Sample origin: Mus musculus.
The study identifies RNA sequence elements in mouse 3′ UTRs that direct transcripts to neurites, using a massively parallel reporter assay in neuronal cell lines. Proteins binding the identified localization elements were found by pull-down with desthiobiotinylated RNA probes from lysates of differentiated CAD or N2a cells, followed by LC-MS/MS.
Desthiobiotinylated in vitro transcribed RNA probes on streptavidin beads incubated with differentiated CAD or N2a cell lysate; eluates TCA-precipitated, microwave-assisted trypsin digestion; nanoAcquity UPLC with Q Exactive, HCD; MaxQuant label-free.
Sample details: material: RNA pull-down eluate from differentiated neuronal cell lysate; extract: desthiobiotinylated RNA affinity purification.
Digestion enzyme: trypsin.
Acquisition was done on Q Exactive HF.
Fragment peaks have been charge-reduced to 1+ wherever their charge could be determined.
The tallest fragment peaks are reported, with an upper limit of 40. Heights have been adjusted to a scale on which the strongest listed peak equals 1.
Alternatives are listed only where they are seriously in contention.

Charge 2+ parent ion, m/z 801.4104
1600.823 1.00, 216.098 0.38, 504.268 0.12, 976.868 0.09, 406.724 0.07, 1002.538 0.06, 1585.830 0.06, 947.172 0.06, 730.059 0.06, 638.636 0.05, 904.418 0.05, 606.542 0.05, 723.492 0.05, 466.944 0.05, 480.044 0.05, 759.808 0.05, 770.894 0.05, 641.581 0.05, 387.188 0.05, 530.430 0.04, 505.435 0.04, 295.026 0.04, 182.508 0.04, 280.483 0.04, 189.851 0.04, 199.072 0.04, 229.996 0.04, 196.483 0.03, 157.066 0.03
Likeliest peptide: SQVNGNNGTLIVEEK
Reliability: possible
Alternatives: none
Fragment assignments: {"199.072": "b2-17", "216.098": "b2", "387.188": "y3-18", "504.268": "y4", "1002.538": "y9"}